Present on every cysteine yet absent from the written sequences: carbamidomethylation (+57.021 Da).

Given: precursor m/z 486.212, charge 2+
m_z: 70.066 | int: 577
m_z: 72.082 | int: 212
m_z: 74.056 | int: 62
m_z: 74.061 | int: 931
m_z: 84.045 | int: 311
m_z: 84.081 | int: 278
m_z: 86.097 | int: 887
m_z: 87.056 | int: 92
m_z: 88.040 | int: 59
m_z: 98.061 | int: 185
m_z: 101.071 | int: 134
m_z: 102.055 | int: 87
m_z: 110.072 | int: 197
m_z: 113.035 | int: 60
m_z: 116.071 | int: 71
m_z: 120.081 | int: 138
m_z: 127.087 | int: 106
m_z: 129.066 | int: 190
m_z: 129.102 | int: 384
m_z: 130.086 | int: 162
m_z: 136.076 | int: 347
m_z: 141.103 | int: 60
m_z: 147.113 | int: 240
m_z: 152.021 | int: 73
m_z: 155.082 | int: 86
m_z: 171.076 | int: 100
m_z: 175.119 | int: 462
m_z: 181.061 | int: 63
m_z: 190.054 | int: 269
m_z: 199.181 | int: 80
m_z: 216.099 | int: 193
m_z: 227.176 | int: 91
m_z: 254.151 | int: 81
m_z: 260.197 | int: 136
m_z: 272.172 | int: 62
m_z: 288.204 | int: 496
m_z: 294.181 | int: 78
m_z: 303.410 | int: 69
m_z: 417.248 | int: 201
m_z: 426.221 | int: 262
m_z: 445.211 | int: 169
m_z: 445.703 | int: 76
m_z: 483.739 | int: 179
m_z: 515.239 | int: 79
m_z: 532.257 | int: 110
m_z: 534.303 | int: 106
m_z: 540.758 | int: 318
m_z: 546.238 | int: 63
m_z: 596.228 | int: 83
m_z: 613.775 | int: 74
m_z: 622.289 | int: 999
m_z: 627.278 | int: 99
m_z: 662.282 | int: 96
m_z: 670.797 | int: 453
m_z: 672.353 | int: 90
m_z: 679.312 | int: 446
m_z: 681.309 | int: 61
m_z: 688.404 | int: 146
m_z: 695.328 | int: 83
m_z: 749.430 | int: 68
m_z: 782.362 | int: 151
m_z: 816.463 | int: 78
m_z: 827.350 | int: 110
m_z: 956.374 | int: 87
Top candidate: [Acetyl]-M[Oxidation]TGSNEFK
Confidence: good
Modified residues: acetylation on the N-terminus and oxidation on M1 | Chemical formula: C40H62N10O16S | Monoisotopic mass: 970.4066 Da | Explained intensity: 25% | Cleavages seen: 4 of 7 | From protein: Mitotic checkpoint protein BUB3 (BUB3, O43684) | Protein positions: 1-8 | Taxon: Homo sapiens | Observed mass: 970.409 Da
Peak annotations: 74.061 is immonium T, 129.102 is y1-H2O, 84.045 is immonium E-H2O, 84.081 is immonium K-NH3, 190.054 is b1, 147.113 is y1, 130.086 is y1-NH3, 782.362 is y7, 120.081 is immonium F, 87.056 is immonium N, 102.055 is immonium E, 294.181 is y2, 681.309 is y6

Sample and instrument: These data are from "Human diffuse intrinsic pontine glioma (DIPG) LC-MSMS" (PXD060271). The material is from Homo sapiens. Digested with trypsin. Fragmentation was carried out by HCD, with Q Exactive HF as the instrument.